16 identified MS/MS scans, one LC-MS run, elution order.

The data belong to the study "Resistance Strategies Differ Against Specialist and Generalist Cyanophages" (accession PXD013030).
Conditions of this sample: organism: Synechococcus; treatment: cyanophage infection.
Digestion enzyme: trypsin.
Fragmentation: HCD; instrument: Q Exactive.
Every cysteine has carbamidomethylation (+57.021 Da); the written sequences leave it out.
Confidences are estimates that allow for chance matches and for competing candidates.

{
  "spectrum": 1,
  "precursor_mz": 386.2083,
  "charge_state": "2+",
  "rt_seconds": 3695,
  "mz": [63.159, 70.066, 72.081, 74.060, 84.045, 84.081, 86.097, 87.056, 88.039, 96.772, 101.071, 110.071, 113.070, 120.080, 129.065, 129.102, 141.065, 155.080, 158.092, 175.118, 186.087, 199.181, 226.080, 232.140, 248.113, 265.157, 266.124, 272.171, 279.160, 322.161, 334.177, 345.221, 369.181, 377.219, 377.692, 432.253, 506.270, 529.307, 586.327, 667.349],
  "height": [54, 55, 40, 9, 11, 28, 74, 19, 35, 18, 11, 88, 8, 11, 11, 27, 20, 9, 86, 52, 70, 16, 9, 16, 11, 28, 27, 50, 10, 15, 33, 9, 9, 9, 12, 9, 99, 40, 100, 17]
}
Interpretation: NAGPSLGR
Match confidence: 99%
Formula: C31H54N12O11
Theoretical neutral mass: 770.4035 Da
Matched intensity: 49%
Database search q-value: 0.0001
Peak assignments:
y1 +R 175.118
y2 +G 232.140
y3 +L 345.221
y4 +S 432.253
y5 +P 529.307
y5++ 265.157
y6 +G 586.327
b2 +NA 186.087
b3-NH3 226.080
a1 87.056
a2 158.092
precursor-NH3++ 377.692
internal-AG-CO 101.071
internal-AG 129.065
internal-GP 155.080
immonium P 70.066
immonium L/I 86.097

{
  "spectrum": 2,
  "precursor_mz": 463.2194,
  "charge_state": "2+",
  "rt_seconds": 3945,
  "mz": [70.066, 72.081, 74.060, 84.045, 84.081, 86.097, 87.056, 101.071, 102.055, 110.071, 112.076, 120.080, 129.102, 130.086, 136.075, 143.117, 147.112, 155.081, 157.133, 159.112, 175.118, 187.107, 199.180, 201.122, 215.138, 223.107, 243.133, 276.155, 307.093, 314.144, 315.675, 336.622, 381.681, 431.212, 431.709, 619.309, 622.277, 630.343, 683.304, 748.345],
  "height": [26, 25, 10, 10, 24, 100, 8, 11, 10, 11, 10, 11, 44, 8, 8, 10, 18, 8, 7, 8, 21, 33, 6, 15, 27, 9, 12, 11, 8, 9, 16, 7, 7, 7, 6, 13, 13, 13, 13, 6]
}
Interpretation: LEM[Oxidation]ELM[Oxidation]K
Match confidence: 90%
Formula: C38H68N8O14S2
Theoretical neutral mass: 924.4296 Da
Matched intensity: 45%
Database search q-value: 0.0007
Peak assignments:
y1 +K 147.112
y5 683.304
b2 +LE 243.133
y1-H2O 129.102
y1-NH3 130.086
y5-CH4SO 619.309
a2 215.138
immonium E-H2O 84.045
immonium K-NH3 84.081
immonium L/I 86.097
immonium E 102.055

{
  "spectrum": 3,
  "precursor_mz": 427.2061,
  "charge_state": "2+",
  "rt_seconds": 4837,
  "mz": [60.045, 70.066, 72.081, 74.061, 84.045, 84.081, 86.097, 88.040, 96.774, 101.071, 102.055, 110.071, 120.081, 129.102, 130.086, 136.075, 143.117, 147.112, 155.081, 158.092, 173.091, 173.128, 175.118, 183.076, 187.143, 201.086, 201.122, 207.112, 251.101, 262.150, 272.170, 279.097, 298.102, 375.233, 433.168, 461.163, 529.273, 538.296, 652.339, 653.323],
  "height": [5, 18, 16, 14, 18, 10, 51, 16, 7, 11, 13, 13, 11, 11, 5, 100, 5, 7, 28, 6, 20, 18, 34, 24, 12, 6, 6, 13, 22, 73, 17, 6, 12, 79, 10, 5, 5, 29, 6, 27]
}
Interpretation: EADYLSR
Match confidence: 99%
Formula: C36H56N10O14
Theoretical neutral mass: 852.3977 Da
Matched intensity: 72%
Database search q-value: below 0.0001
Peak assignments:
y1 +R 175.118
y2 +S 262.150
y3 +L 375.233
y4 +Y 538.296
y5 +D 653.323
b2 +EA 201.086
y1-NH3 158.092
b2-H2O 183.076
b3-H2O 298.102
b4-H2O 461.163
a1 102.055
a2 173.091
internal-LS-CO 173.128
internal-LS 201.122
internal-DY-CO 251.101
internal-DY 279.097
immonium S 60.045
immonium E-H2O 84.045
immonium L/I 86.097
immonium D 88.040
immonium Y 136.075

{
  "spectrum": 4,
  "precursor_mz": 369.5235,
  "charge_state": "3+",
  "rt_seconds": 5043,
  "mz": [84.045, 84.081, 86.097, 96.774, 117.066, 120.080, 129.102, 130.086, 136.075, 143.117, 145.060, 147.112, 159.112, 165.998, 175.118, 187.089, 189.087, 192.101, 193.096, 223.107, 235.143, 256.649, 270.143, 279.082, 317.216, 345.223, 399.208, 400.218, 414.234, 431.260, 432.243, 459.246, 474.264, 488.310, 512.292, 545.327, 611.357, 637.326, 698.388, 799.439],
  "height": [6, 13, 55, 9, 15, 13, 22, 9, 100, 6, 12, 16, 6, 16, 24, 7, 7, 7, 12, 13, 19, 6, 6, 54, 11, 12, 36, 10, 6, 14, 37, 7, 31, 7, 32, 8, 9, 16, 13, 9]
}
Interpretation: SGYTSVISHR
Match confidence: 99%
Formula: C47H75N15O16
Theoretical neutral mass: 1105.5516 Da
Matched intensity: 46%
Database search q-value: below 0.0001
Peak assignments:
y1 +R 175.118
y3 +SH 399.208
y4 +I 512.292
y4++ 256.649
y5 +V 611.357
y6 +S 698.388
y7 +T 799.439
y7++ 400.218
b2 +SG 145.060
a2 117.066
internal-TS 189.087
immonium L/I 86.097
immonium Y 136.075

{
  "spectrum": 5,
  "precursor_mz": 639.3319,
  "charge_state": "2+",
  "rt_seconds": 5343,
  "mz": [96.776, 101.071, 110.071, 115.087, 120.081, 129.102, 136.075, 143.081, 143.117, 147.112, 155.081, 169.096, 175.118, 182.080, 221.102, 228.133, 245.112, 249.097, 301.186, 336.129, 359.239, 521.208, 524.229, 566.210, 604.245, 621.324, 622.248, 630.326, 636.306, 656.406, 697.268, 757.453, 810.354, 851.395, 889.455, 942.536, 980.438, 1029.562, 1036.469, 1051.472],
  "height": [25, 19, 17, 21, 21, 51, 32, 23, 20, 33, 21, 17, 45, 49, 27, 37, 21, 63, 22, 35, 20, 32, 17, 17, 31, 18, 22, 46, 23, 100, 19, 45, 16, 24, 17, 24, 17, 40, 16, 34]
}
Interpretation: [Gln->pyro-Glu]-QHSGQTPTVLAR
Match confidence: 99%
Formula: C54H88N18O18
Theoretical neutral mass: 1276.6524 Da
Matched intensity: 46%
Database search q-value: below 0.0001
Peak assignments:
y1 +R 175.118
y3 +LA 359.239
y6 +PTV 656.406
y7 +T 757.453
y9 +GQ 942.536
y10 +S 1029.562
b2 +[Gln->pyro-Glu]-QH 249.097
b3 +S 336.129
b5 +GQ 521.208
b6-H2O 604.245
a2 221.102
precursor-H2O++ 630.326
immonium Q 101.071
immonium H 110.071

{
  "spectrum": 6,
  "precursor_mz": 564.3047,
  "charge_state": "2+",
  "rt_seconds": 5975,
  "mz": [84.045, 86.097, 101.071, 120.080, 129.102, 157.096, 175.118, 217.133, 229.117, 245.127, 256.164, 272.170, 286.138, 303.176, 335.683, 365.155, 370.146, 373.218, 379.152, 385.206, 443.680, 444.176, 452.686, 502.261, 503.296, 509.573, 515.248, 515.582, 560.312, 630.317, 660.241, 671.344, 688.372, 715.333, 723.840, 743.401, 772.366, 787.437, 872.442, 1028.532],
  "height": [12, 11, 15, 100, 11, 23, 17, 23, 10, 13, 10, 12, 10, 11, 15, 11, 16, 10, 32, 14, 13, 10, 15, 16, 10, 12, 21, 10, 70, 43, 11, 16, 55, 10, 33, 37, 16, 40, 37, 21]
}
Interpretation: VGVEIQETPR
Match confidence: 99%
Formula: C48H82N14O17
Theoretical neutral mass: 1126.5982 Da
Matched intensity: 34%
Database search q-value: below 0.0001
Peak assignments:
y1 +R 175.118
y2 +P 272.170
y3 +T 373.218
y4 +E 502.261
y5 +Q 630.317
y6 +I 743.401
y7 +E 872.442
y9 +GV 1028.532
b2 +VG 157.096
b3 +V 256.164
b4 +E 385.206
a2 129.102
internal-GVE 286.138
immonium E-H2O 84.045
immonium L/I 86.097
immonium Q 101.071

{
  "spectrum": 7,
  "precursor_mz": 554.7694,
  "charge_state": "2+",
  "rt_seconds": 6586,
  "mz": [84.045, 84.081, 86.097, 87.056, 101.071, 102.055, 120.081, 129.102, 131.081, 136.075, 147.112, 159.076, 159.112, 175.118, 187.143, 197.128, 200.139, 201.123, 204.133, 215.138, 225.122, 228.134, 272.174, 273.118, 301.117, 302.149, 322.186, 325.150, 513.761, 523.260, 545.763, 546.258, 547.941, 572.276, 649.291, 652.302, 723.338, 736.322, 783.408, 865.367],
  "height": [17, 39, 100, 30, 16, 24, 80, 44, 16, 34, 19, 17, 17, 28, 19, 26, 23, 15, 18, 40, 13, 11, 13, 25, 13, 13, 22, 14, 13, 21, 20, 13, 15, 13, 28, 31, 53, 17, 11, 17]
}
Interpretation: SANLAESFNR
Match confidence: 99%
Formula: C46H73N15O17
Theoretical neutral mass: 1107.5309 Da
Matched intensity: 51%
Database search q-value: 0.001
Peak assignments:
y1 +R 175.118
y4 +SFN 523.260
y5 +E 652.302
y6 +A 723.338
b2 +SA 159.076
b3 +N 273.118
a2 131.081
precursor-H2O++ 545.763
precursor-NH3++ 546.258
internal-NL-CO 200.139
internal-NL 228.134
immonium E-H2O 84.045
immonium L/I 86.097
immonium N 87.056
immonium E 102.055
immonium F 120.081

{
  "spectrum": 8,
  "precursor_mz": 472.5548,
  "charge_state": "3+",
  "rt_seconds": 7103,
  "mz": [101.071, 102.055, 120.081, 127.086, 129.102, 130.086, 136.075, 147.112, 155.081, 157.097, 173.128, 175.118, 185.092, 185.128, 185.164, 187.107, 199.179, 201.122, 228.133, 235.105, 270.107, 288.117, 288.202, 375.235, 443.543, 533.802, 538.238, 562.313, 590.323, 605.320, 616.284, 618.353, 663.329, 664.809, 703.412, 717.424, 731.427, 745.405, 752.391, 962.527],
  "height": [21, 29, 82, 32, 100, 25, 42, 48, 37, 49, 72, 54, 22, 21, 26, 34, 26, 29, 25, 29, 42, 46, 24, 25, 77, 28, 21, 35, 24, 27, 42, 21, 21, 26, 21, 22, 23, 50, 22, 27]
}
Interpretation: SPGVYFKDEMDK
Match confidence: 90%
Formula: C63H94N14O21S
Theoretical neutral mass: 1414.6439 Da
Matched intensity: 40%
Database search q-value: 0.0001
Peak assignments:
y1 +K 147.112
y8++ 538.238
y10++ +GV 616.284
y11++ +P 664.809
y11+++ 443.543
b2 +SP 185.092
y1-H2O 129.102
y1-NH3 130.086
a2 157.097
immonium E 102.055
immonium F 120.081
immonium Y 136.075

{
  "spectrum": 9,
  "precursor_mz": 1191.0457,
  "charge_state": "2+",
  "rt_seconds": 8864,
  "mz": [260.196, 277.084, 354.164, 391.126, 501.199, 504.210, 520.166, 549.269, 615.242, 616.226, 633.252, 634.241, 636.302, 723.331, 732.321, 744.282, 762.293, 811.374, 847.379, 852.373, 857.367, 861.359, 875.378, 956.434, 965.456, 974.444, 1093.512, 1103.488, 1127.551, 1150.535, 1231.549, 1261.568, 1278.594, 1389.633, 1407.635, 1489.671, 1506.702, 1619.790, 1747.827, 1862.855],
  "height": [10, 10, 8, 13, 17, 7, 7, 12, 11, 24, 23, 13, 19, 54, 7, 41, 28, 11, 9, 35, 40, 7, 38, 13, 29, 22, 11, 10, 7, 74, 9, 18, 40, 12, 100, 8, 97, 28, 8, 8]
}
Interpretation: ELEM[Oxidation]DQIVEQGQLESSCEIK
Match confidence: 99%
Formula: C97H161N25O40S2
Theoretical neutral mass: 2380.0774 Da
Matched intensity: 93%
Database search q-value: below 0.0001
Peak assignments:
y2 +IK 260.196
y4 +CE 549.269
y5 +S 636.302
y6 +S 723.331
y7 +E 852.373
y8 +L 965.456
y9 +Q 1093.512
y10 +G 1150.535
y11 +Q 1278.594
y12 +E 1407.635
y13 +V 1506.702
y14 +I 1619.790
b5 634.241
b6 +Q 762.293
b7 +I 875.378
b8 +V 974.444
b9 +E 1103.488
b10 +Q 1231.549
y11-NH3 1261.568
y12-H2O 1389.633
y13-NH3 1489.671
b3-H2O 354.164
b4-H2O 501.199
b5-H2O 616.226
b6-H2O 744.282
b7-CH4SO 811.374
b7-H2O 857.367
b8-H2O 956.434
a7 847.379
internal-EM[Oxidation] 277.084
internal-M[Oxidation]DQ 391.126
internal-M[Oxidation]DQI 504.210
internal-EM[Oxidation]DQ 520.166

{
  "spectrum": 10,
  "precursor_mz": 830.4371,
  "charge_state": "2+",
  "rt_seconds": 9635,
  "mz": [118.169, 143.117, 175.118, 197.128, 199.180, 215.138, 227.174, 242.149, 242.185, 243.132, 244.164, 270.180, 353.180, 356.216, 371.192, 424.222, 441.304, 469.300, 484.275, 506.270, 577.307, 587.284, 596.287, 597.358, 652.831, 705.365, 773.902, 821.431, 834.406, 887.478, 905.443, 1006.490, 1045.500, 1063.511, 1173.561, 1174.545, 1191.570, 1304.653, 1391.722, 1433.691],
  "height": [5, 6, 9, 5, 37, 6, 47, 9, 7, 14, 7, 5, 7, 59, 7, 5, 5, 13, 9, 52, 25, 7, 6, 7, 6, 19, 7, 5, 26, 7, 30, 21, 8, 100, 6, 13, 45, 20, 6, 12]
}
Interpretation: LLELQGTAEQAPFSR
Match confidence: 99%
Formula: C73H118N20O24
Theoretical neutral mass: 1658.8628 Da
Matched intensity: 91%
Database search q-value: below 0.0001
Peak assignments:
y1 +R 175.118
y4 +PFS 506.270
y5 +A 577.307
y6 +Q 705.365
y7 +E 834.406
y8 +A 905.443
y9 +T 1006.490
y10 +G 1063.511
y11 +Q 1191.570
y11++ 596.287
y12 +L 1304.653
y12++ 652.831
y13 +E 1433.691
b2 +LL 227.174
b3 +E 356.216
b4 +L 469.300
b5 +Q 597.358
y10-H2O 1045.500
y11-H2O 1173.561
y11-NH3 1174.545
y11-H2O++ 587.284
a2 199.180
a4 441.304
precursor-H2O++ 821.431
internal-LE-CO 215.138
internal-LQ 242.149
internal-LE 243.132
internal-ELQ-H2O 353.180
internal-ELQ 371.192
internal-LELQ 484.275

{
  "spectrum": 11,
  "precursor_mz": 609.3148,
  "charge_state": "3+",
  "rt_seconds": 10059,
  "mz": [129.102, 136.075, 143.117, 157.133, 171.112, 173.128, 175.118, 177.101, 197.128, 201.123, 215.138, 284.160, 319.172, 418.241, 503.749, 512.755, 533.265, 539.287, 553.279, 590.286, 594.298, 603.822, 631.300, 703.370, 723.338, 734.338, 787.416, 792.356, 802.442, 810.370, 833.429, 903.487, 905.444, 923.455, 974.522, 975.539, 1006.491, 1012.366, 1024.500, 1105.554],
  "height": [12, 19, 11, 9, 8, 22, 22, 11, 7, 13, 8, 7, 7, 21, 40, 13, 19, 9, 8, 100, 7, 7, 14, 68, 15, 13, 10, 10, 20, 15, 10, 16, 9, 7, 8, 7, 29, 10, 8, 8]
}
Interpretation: TGHNLAESLTVIGDVSGR
Match confidence: 99%
Formula: C76H128N24O28
Theoretical neutral mass: 1824.9330 Da
Matched intensity: 78%
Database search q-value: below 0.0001
Peak assignments:
y1 +R 175.118
y3 +SG 319.172
y4 +V 418.241
y5 +D 533.265
y6 +G 590.286
y7 +I 703.370
y8 +V 802.442
y9 +T 903.487
b6 594.298
b7 +E 723.338
b8 +S 810.370
b9 +L 923.455
b10 +T 1024.500
b10++ 512.755
b8-H2O 792.356
b9-H2O 905.444
b10-H2O 1006.491
b10-H2O++ 503.749
b11-H2O 1105.554
b11-H2O++ 553.279
internal-IG-CO 143.117
internal-IG 171.112
internal-SL-CO 173.128
internal-LT-H2O 197.128
internal-SL 201.123
internal-LT 215.138

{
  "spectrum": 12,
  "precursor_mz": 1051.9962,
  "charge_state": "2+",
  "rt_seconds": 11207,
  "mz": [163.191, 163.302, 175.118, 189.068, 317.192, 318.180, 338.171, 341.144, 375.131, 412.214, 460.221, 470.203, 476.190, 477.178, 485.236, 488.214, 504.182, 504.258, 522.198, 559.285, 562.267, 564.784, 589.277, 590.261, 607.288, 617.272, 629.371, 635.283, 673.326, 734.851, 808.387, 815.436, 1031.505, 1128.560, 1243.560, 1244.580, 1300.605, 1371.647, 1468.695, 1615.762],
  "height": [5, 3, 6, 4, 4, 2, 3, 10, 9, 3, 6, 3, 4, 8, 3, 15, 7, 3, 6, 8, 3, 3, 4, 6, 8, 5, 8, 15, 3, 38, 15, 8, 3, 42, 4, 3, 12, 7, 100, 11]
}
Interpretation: GMADLFPAGDPTDADQALAAR
Match confidence: 99%
Formula: C89H139N25O32S
Theoretical neutral mass: 2101.9739 Da
Matched intensity: 81%
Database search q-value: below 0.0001
Peak assignments:
y1 +R 175.118
y3 +AA 317.192
y6 +QAL 629.371
y8 +AD 815.436
y10 +TD 1031.505
y11 +P 1128.560
y11++ 564.784
y13 +GD 1300.605
y14 +A 1371.647
y15 +P 1468.695
y15++ 734.851
y16 +F 1615.762
y16++ 808.387
b2 +GM 189.068
b4 +AD 375.131
b5 +L 488.214
b6 +F 635.283
b5-H2O 470.203
b6-H2O 617.272
a5 460.221
a6 607.288
internal-PAGD 341.144

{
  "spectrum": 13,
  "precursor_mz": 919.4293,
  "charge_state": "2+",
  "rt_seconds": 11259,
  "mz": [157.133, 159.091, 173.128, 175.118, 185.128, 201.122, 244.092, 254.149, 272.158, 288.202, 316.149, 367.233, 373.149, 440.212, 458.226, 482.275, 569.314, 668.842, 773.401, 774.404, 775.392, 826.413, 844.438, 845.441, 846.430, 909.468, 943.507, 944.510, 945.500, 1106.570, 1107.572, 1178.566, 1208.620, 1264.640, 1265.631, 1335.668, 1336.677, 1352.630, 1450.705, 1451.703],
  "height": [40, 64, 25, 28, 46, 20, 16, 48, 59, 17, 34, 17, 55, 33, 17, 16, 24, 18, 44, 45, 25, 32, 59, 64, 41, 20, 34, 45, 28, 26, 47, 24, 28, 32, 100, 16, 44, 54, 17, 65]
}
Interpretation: ADWLSSGDTTACLEALK
Match confidence: 90%
Formula: C78H124N20O29S
Theoretical neutral mass: 1836.8564 Da
Matched intensity: 16%
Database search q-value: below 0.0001
Peak assignments:
y11 1178.566
y13 +SS 1352.630
y15++ +WL 826.413
b3 +ADW 373.149
immonium W 159.091

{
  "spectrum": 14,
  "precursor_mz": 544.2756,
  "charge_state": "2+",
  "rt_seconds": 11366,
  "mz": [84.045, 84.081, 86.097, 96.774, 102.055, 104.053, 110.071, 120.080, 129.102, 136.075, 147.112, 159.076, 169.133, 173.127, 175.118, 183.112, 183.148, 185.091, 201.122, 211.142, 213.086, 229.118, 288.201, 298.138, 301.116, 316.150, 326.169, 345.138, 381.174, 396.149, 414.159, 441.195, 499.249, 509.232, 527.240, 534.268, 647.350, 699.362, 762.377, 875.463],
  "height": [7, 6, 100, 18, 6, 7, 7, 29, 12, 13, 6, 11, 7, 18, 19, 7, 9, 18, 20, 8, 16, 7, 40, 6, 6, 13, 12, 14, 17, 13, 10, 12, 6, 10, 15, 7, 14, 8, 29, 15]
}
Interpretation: DPLDLMDIR
Match confidence: 99%
Formula: C46H78N12O16S
Theoretical neutral mass: 1086.5379 Da
Matched intensity: 56%
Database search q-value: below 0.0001
Peak assignments:
y1 +R 175.118
y2 +I 288.201
y4 +MD 534.268
y5 +L 647.350
y6 +D 762.377
y7 +L 875.463
b2 +DP 213.086
b3 +L 326.169
b4 +D 441.195
a2 185.091
internal-PL-CO 183.148
internal-LD-CO 201.122
internal-PL 211.142
internal-LD 229.118
immonium L/I 86.097
immonium M 104.053

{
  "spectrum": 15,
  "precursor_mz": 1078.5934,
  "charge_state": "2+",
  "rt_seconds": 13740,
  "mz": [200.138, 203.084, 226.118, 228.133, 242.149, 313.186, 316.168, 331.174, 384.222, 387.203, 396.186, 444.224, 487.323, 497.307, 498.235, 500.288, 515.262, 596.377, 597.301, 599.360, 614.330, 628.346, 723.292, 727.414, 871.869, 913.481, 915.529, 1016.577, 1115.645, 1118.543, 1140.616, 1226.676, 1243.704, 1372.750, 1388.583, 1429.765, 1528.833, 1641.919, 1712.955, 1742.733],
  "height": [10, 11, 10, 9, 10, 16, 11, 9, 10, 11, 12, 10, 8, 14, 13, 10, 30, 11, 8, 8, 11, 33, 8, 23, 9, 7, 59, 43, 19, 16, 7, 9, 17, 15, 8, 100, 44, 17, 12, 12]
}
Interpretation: MALQALVGEQVTPSMLNLLK
Match confidence: 99%
Formula: C95H166N24O28S2
Theoretical neutral mass: 2155.1745 Da
Matched intensity: 77%
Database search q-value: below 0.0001
Peak assignments:
y4 487.323
y8 915.529
y9 +T 1016.577
y10 +V 1115.645
y11 +Q 1243.704
y12 +E 1372.750
y13 +G 1429.765
y14 +V 1528.833
y15 +L 1641.919
y16 +A 1712.955
b2 +MA 203.084
b3 +L 316.168
b4 +Q 444.224
b5 +A 515.262
b6 +L 628.346
b7 +V 727.414
b9 +GE 913.481
y11-NH3 1226.676
b5-NH3 498.235
internal-QV-CO 200.138
internal-QV 228.133
internal-LQ 242.149
internal-ALQ 313.186
internal-ALQA 384.222

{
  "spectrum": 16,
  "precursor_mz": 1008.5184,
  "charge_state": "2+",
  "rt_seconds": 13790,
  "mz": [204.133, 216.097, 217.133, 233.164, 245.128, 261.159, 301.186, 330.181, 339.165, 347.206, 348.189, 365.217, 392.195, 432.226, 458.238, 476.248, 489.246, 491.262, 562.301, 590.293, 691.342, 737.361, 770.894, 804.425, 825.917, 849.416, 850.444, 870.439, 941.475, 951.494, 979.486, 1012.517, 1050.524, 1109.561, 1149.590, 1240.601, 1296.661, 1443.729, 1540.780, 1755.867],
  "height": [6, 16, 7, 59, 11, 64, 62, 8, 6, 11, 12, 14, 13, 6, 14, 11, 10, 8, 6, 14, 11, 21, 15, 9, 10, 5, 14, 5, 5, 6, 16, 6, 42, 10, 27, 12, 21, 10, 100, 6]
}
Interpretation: FLSQPFFVAEIFTGMPGK
Match confidence: 99%
Formula: C98H142N20O24S
Theoretical neutral mass: 2015.0227 Da
Matched intensity: 87%
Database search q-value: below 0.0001
Peak assignments:
y2 +GK 204.133
y3 +P 301.186
y4 +M 432.226
y5 +G 489.246
y6 +T 590.293
y7 +F 737.361
y8 +I 850.444
y9 +E 979.486
y10 +A 1050.524
y11 +V 1149.590
y12 +F 1296.661
y13 +F 1443.729
y14 +P 1540.780
y14++ 770.894
y16 +SQ 1755.867
b2 +FL 261.159
b3 +S 348.189
b4 +Q 476.248
y15-H2O++ 825.917
b3-H2O 330.181
b4-H2O 458.238
a2 233.164
internal-SQ 216.097
internal-PF-CO 217.133
internal-PF 245.128
internal-PFF 392.195
internal-PFFV 491.262
internal-PFFVA 562.301
internal-PFFVAE 691.342